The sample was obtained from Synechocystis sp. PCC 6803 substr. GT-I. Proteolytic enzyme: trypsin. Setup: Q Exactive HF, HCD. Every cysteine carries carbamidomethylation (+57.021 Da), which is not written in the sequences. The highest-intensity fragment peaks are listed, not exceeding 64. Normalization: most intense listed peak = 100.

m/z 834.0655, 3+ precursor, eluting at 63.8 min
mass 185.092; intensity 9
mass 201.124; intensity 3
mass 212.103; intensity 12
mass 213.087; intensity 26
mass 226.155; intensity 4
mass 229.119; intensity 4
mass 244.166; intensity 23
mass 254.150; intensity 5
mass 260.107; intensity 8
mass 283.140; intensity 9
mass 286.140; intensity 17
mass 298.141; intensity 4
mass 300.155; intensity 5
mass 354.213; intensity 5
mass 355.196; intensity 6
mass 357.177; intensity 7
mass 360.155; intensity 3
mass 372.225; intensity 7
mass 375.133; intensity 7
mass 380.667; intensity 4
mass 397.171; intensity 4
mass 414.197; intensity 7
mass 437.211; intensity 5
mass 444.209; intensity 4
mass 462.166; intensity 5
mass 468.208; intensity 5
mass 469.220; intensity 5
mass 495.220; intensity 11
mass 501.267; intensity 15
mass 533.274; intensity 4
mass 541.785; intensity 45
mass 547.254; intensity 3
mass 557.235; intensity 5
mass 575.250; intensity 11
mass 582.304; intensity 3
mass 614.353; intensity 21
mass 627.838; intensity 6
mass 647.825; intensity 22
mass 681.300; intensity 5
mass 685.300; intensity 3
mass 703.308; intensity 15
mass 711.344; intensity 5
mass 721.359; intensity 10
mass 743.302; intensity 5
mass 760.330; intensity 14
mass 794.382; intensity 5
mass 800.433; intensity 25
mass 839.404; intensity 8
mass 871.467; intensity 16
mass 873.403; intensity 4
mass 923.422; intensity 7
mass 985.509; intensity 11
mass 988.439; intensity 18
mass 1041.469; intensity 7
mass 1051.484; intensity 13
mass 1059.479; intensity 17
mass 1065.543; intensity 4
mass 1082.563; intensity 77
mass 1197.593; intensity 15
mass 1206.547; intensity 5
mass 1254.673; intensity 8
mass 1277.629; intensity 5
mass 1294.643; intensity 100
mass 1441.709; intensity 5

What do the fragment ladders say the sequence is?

Precursor m/z = 834.0655, charge = 3+, neutral mass = 2499.175 Da.

Stepping through the y ions from the C-terminus, beginning from water plus a proton (19.018):
y2 244.166: +225.148 = possibly K + P (order not shown)
y3 372.225: +128.059 = Q
y4 501.267: +129.042 = E
y5 614.353: +113.086 = L/I
y6 800.433: +186.080 = W
y7 871.467: +71.034 = A
y8 985.509: +114.042 = N
y9 1082.563: +97.054 = P
y10 1197.593: +115.030 = D
y11 1294.643: +97.050 = P
y12 1441.709: +147.066 = F
The last y ion falls 1058.47 short of MH+, which corresponds to an open gap

b series, reading in from the N-terminus, initial value a proton (1.007):
b2 260.107: +259.100 = possibly C(+57.02) + V, or M + Q (order not shown)
b3 375.133: +115.026 = D
b4 462.166: +87.033 = S
b5 575.250: +113.084 = L/I
b6 703.308: +128.058 = Q
b7 760.330: +57.022 = G
b9 988.439: +228.109 = possibly D + L/I, or E + V, or M + P (order not shown)
b10 1059.479: +71.040 = A
b11 1206.547: +147.068 = F

That gives {259.100}DSLQG{228.109}AFPDPNAWLEQ{225.148}; these steps do not settle the rest. L = Leu or Ile.

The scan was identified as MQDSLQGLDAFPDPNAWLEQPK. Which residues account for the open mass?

259.100 Da is MQ, whose residues add up to 259.099.
228.109 Da is LD, whose residues add up to 228.111.
225.148 Da is PK, whose residues add up to 225.148.
The whole peptide comes to 2499.174 Da, against 2499.175 measured.

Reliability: confident
Annotation: int. PD-CO 185.092 | int. SL 201.124 | int. PN 212.103 | int. PD 213.087 | y2-H2O 226.155 | int. LD 229.119 | y2 244.166 | b2 260.107 | int. PNA 283.140 | int. GLD 286.140 | int. LDA 300.155 | y3-H2O 354.213 | y3-NH3 355.196 | int. GLDA 357.177 | int. FPD 360.155 | y3 372.225 | b3 375.133 | int. QGLD 414.197 | int. QDSL 444.209 | b4 462.166 | int. PNAW 469.220 | int. PDPNA 495.220 | y4 501.267 | y9-NH3²⁺ 533.274 | y9²⁺ 541.785 | a5 547.254 | b5-H2O 557.235 | b5 575.250 | int. PNAWL 582.304 | y5 614.353 | y11²⁺ 647.825 | int. PDPNAW 681.300 | b6-H2O 685.300 | b6 703.308 | int. PNAWLE 711.344 | y12²⁺ 721.359 | b7-NH3 743.302 | b7 760.330 | y6 800.433 | y7 871.467 | y8 985.509 | b9 988.439 | b10-H2O 1041.469 | b10 1059.479 | y9-NH3 1065.543 | y9 1082.563 | y10 1197.593 | b11 1206.547 | y11 1294.643 | y12 1441.709